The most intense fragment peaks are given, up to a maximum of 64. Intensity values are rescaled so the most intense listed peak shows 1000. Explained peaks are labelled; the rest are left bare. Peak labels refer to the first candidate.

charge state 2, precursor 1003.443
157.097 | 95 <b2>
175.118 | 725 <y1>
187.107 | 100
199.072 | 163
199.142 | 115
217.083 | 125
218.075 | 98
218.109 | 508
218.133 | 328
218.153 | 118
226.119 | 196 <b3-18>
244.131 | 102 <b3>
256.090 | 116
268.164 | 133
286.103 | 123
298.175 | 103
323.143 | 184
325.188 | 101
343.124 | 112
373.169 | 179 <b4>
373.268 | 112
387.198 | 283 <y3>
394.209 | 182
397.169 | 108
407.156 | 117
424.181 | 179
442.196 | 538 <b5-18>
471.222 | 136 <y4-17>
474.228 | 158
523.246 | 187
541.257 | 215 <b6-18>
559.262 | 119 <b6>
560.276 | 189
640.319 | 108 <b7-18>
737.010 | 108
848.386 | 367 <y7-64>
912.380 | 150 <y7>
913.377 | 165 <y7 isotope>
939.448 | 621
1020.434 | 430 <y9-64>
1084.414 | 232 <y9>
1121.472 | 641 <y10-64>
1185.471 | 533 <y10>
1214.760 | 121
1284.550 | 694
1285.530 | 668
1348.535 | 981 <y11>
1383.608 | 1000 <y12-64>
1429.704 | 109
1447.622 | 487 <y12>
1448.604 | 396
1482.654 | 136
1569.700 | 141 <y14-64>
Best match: VGSESVVYTGDYNM(ox)TPDR (confident)
Modified residues: oxidation on M14
Elemental formula: C84H128N22O33S
Monoisotopic mass: 2004.8735 Da
Intensity explained: 55%
Bonds covered: 10 of 17
Protein match: Integrator complex subunit 11 (INTS11, Q5TA45)
Taxon: Homo sapiens
Precursor neutral mass: 2004.871 Da
Residues whose order the peaks leave open: V1-G2, S5-V6, G10-D11, Y12-T15, P16-D17

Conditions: The material is from Homo sapiens. Sample details: material: cells; extract: streptavidin pull-down of biotinylated proteins. The protease here was trypsin. The peptides were measured on Q Exactive HF. Charge deconvolution was applied to those fragments whose charge was readable.